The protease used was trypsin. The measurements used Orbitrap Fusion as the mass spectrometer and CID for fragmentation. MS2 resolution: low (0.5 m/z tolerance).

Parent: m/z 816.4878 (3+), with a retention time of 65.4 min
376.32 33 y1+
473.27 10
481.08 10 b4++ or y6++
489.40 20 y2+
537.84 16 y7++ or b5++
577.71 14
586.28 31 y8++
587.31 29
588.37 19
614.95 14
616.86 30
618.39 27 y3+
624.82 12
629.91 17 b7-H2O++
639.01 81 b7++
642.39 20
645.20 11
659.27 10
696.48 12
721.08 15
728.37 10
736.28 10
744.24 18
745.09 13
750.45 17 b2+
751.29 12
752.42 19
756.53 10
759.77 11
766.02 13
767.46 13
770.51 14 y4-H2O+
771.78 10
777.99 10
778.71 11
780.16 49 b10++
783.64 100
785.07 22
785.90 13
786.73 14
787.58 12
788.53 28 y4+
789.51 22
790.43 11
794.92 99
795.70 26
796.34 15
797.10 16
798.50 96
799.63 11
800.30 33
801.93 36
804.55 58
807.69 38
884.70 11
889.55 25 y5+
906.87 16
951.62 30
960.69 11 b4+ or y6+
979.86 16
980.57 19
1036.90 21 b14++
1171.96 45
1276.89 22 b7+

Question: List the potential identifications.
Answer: [+229.1629]-YK[+229.1629]PLNTTPNATK[+42.0106]EIK[+229.1629]
Match confidence: firm, 99%
Competing matches: n/a